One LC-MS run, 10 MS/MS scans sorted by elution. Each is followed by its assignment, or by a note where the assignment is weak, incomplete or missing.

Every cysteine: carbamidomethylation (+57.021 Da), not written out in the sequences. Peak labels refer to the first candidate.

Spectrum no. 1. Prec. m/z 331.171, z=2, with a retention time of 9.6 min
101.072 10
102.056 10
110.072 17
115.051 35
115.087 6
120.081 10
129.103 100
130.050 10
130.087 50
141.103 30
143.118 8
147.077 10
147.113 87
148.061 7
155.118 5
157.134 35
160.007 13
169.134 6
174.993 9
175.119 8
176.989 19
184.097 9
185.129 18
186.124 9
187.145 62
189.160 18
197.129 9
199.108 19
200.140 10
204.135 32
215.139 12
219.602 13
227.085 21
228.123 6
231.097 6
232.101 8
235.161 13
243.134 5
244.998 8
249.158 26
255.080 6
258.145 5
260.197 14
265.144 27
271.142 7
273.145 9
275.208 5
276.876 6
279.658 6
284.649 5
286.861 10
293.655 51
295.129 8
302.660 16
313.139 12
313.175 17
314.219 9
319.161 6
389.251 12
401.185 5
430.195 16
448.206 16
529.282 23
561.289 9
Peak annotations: none made
Best hit: no reliable match

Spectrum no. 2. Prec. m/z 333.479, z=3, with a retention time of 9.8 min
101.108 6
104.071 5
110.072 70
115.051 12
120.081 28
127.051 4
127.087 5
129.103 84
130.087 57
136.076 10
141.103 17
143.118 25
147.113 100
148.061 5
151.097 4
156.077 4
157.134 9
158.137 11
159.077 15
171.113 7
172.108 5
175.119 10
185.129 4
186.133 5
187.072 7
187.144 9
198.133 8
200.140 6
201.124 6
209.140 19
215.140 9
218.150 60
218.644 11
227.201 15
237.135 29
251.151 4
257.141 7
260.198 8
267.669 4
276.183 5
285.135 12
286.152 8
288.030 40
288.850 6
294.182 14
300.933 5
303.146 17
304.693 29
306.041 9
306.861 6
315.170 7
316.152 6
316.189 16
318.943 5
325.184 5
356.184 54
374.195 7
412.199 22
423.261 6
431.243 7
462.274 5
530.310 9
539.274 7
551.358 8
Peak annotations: none made
Best hit: unknown

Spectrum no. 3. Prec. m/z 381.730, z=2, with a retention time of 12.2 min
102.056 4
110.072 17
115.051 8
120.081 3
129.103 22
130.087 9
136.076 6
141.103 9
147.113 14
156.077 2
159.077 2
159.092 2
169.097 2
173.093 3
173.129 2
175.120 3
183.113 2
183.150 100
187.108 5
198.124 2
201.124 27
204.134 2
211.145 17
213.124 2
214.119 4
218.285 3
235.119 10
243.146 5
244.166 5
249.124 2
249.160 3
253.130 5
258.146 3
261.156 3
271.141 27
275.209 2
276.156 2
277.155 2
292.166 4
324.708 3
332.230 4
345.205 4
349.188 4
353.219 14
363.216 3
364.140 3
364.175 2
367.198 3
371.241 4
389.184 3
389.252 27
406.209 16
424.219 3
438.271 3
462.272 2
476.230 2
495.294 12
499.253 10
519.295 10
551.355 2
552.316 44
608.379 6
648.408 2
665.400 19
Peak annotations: none made
Best hit: unassigned

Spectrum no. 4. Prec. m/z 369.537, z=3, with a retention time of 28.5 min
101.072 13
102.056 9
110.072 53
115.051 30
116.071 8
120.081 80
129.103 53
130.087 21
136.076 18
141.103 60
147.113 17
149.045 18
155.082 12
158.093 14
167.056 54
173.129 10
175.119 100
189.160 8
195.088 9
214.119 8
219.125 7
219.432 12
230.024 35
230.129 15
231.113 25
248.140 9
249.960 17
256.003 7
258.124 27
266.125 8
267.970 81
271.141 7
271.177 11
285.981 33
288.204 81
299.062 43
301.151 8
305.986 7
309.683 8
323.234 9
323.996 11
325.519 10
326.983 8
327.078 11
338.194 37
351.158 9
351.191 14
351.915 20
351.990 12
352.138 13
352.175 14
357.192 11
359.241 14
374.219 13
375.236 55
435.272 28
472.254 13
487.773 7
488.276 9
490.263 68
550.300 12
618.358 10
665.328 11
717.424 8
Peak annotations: none made
Best hit: unidentified

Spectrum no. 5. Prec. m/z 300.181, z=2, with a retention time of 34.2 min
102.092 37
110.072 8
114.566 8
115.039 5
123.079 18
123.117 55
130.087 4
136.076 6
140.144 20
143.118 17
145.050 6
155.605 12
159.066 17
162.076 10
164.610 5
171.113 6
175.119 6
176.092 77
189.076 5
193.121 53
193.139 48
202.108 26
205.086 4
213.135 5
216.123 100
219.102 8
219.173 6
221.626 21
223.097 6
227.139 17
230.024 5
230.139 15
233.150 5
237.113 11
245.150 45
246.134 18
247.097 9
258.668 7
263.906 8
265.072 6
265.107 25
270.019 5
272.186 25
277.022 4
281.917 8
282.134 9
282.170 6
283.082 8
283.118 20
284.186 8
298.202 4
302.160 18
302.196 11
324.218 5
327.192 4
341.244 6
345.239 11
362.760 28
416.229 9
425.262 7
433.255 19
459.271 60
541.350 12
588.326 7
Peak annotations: none made
Best hit: unidentified

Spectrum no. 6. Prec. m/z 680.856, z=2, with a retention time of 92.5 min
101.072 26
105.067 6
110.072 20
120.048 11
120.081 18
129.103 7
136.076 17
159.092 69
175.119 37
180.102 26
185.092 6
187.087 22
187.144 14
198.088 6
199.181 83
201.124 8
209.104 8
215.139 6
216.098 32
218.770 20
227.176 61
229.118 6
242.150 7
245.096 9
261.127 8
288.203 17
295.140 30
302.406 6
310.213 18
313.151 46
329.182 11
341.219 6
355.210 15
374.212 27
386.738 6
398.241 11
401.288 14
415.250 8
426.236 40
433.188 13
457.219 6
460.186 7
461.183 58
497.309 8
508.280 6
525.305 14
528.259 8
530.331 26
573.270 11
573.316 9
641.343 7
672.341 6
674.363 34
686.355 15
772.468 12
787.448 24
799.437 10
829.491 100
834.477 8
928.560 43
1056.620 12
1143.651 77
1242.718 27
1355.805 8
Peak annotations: immonium Q (101.072); immonium H (110.072); immonium F (120.081); y(1)-H2O (129.103); immonium Y (136.076); immonium W (159.092); y(2)-NH3 (201.124); y(3) (355.210); a(3) (433.188); int(TAFH) (457.219); b(3) (461.183); y(5) (573.316); precursor-NH3 2+ (672.341); y(6) (674.363); y(7) (787.448)
Best hit: (pyro)-QYWLITAFHAK
Certainty: 99%
Molecular formula: C68H93N15O15 | Intensity explained: 25% | Bond coverage: 5 of 10

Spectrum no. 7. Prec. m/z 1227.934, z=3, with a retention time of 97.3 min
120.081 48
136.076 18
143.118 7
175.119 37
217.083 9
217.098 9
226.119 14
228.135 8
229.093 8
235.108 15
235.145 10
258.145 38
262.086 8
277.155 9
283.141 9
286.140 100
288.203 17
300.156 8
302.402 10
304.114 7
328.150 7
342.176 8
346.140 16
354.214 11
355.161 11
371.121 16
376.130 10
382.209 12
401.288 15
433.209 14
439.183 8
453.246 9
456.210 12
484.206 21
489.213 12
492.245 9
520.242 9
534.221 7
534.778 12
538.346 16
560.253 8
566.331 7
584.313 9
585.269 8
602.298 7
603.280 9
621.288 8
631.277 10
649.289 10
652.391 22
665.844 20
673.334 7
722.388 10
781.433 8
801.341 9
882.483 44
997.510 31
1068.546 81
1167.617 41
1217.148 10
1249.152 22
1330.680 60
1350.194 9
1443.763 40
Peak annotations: immonium F (120.081); immonium Y (136.076); y(1) (175.119); int(SE) (217.083); int(FS-H2O) (217.098); int(PQ) (226.119); int(NI) (228.135); int(NN) (229.093); int(FS) (235.108); a(3) (258.145); int(M(ox)N) (262.086); int(IY) (277.155); int(PQG) (283.141); b(3) (286.140); y(2) (288.203); int(SES) (304.114); int(NNI) (342.176); int(M(ox)NN) (376.130); int(PQGV) (382.209); y(3) (401.288); b(4) (433.209); int(PQGVA) (453.246); int(IM(ox)NN) (489.213); a(5) (492.245); b(5) (520.242); y(9) 2+ (534.778); y(4) (538.346); int(PQGVAI) (566.331); y(10) 2+ (584.313); a(6) (621.288); b(6)-H2O (631.277); b(6) (649.289); y(5) (652.391); y(11) 2+ (665.844); y(12) 2+ (722.388); y(6) (781.433); y(7) (882.483); y(8) (997.510); y(9) (1068.546); y(10) (1167.617); y(22)-CH4SO 2+ (1217.148); y(22) 2+ (1249.152); y(11) (1330.680); y(12) (1443.763)
Best hit: DGIFSESTFNSPQGVAIM(ox)NNIIYVADTENHLIR
Certainty: 99%
Molecular formula: C161H249N43O54S | Intensity explained: 82% | Bond coverage: 17 of 32

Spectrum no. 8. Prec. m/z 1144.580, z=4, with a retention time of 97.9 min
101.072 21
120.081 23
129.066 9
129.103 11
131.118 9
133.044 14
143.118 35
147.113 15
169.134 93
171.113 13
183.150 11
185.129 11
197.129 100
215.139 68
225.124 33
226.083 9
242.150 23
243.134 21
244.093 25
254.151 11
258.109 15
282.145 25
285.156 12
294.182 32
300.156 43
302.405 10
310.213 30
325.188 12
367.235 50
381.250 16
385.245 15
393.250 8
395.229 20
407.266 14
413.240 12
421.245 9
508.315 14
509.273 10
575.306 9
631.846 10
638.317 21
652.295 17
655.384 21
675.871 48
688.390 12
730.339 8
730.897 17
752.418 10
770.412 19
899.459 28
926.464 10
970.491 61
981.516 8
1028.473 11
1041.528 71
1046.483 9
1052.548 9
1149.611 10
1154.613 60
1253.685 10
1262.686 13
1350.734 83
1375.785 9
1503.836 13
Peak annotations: immonium Q (101.072); immonium F (120.081); y(1)-H2O (129.103); immonium C(cam) (133.044); int(IG-CO) (143.118); y(1) (147.113); int(PV-CO) (169.134); int(IG) (171.113); int(LA) (185.129); int(PV) (197.129); a(2) (215.139); b(2)-H2O (225.124); int(NE-H2O) (226.083); int(LQ) (242.150); b(2) (243.134); int(NE) (244.093); int(QE) (258.109); b(3)-H2O (282.145); int(GIN) (285.156); y(2) (294.182); b(3) (300.156); int(PVL) (310.213); int(QPV) (325.188); int(PVLA) (381.250); a(4) (385.245); b(4)-H2O (395.229); y(3) (407.266); b(4) (413.240); y(4) (508.315); b(5)-H2O (509.273); b(6)-H2O (638.317); y(5) (655.384); y(12) 2+ (675.871); y(13)-H2O 2+ (730.897); y(6) (770.412); y(7) (899.459); y(8) (970.491); b(9)-H2O (1028.473); y(9) (1041.528); b(9) (1046.483); y(10) (1154.613); y(11) (1253.685); y(12) (1350.734)
Best hit: EIGINEDQFQEACTSPLAK(gg)THTSQAILQPVLAAEDFTIFK
Certainty: 90%
Molecular formula: C202H316N52O67S | Intensity explained: 83% | Bond coverage: 16 of 39

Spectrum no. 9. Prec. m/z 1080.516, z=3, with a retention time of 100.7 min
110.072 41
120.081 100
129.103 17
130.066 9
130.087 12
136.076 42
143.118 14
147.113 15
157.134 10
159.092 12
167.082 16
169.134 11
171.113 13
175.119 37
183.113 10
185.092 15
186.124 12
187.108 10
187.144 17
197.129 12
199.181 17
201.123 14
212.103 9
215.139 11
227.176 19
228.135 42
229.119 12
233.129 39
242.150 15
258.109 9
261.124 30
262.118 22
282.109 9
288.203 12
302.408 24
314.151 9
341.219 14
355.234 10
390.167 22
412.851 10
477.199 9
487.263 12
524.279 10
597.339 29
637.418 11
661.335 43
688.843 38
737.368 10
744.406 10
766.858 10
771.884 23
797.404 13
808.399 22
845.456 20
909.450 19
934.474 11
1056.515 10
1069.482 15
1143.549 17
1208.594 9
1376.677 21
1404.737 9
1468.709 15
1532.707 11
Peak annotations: immonium H (110.072); immonium F (120.081); immonium Y (136.076); immonium W (159.092); int(PS-H2O) (167.082); y(1) (175.119); int(PS) (185.092); b(2) (228.135); int(PY-CO) (233.129); int(PY) (261.124); int(PYE) (390.167); int(PYES) (477.199); b(8) 2+ (524.279); y(5)-CH4SO (597.339); y(5) (661.335); b(11) 2+ (688.843); b(12) 2+ (737.368); y(6)-CH4SO (744.406); y(12) 2+ (766.858); b(13)-H2O 2+ (771.884); b(6) (797.404); y(6) (808.399); y(7)-CH4SO (845.456); y(7) (909.450); b(7) (934.474); y(8) (1056.515); y(9) (1143.549); y(10)-CH4SO (1208.594); b(11) (1376.677); y(12)-CH4SO (1468.709); y(12) (1532.707)
Best hit: LNVFHWHLVDDPSFPYESFTFPELM(ox)R
Certainty: 99%
Molecular formula: C154H211N35O41S | Intensity explained: 64% | Bond coverage: 13 of 25

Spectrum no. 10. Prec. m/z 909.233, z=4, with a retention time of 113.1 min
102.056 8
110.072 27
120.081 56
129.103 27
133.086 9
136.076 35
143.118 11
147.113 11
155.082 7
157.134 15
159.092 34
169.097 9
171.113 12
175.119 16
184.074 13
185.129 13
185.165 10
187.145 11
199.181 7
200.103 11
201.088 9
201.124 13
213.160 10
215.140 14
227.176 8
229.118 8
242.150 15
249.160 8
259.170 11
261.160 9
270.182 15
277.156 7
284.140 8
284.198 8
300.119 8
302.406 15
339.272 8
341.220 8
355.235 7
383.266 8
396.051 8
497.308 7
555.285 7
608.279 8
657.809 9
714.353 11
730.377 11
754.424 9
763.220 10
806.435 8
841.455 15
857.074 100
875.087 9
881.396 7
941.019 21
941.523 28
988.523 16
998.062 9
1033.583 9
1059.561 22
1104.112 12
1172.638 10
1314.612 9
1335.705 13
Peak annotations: immonium E (102.056); immonium H (110.072); immonium F (120.081); immonium Y (136.076); immonium W (159.092); y(2)-H2O (200.103); y(2)-NH3 (201.088); int(AIG) (242.150); int(GLV) (270.182); int(VLA) (284.198); int(VLAA) (355.235); int(IGLV) (383.266); y(5) (555.285); y(7) (754.424); y(14) 2+ (806.435); y(8) (841.455); b(8)-NH3 (881.396); y(17) 2+ (941.019); y(17) 2+ isotope (941.523); y(9) (988.523); y(10) (1059.561); y(21) 2+ (1104.112); y(11) (1172.638); b(12) (1314.612); y(12) (1335.705)
Best hit: GTWNGPWVSTEVLAAAIGLVIYYLAFSAKSHIQA
Certainty: 90%
Molecular formula: C172H257N41O46 | Intensity explained: 45% | Bond coverage: 11 of 33

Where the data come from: Species of origin: Homo sapiens. The study develops a data-independent acquisition workflow for antibody-enriched diGly (ubiquitin remnant) peptides and applies it to TNF signaling and the circadian ubiquitinome in human cell lines. Sample conditions: strain: U2OS; material: cells; treatment: MG132 (proteasome inhibitor); dose: 10 µM; time: 4 h; medium: DMEM with 10% fetal bovine serum; extract: diGly (K-ε-GG) antibody enrichment; fraction: pool P2. The digesting enzyme was trypsin. For these measurements the instrument was Q Exactive and fragmentation was done by HCD.